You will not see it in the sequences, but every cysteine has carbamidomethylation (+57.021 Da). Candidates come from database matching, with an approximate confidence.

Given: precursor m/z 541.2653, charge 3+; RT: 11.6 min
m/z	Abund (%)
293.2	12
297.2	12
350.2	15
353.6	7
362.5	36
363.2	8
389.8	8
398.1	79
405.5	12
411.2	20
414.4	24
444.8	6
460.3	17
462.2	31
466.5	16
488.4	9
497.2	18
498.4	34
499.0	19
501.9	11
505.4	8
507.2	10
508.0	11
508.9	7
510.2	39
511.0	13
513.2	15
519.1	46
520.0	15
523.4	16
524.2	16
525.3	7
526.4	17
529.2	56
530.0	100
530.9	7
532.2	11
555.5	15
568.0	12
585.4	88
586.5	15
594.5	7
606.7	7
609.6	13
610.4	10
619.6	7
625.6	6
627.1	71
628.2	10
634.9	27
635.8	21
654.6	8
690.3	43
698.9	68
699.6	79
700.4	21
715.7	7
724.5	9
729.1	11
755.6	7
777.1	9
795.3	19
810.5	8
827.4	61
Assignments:
* 353.6 = b7-H2O++
* 362.5 = b7++
* 398.1 = b8++
* 414.4 = y7++
* 462.2 = b9++
* 488.4 = y4
* 498.4 = y9++
* 510.2 = b10-H2O++
* 513.2 = b5
* 519.1 = b10++
* 555.5 = y10++
* 568.0 = b11++
* 585.4 = y5
* 586.5 = y5 13C
* 594.5 = b12-H2O++
* 619.6 = y11++
* 627.1 = b6
* 628.2 = b6 13C
* 690.3 = y13++
* 699.6 = y6
* 700.4 = y6 13C
* 795.3 = b8
* 827.4 = y7
Ranking:
  QNAAQNPAQNPAQNR | 99%
Modifications: none | Chemical formula: C64H104N26O24 | Theoretical neutral mass: 1620.7717 Da | Species: Anaerotignum neopropionicum | Neutral mass: 1620.774 Da | Stretches of unproven order: Q1-N2, A12-R15

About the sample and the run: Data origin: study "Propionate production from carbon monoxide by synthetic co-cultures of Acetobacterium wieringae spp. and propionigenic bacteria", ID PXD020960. The study's record names Acetobacterium wieringae and Anaerotignum neopropionicum DSM 3847. Sample conditions: strain: Acetobacterium wieringae strain JM + Anaerotignum neopropionicum DSM 3847; material: cell pellet; treatment: carbon monoxide with 20 mM acetate; medium: basal medium with 1 mM formate, 0.1 g/L yeast extract, 20 mM acetate, CO/N2/CO2 (50:30:20) headspace; time: day 15; extract: SDS lysate, in-gel trypsin digest; fraction: gel slice 3. Protease used: trypsin. Acquisition: CID on LTQ Orbitrap. Fragment masses are of low resolution, good to about 0.5 m/z.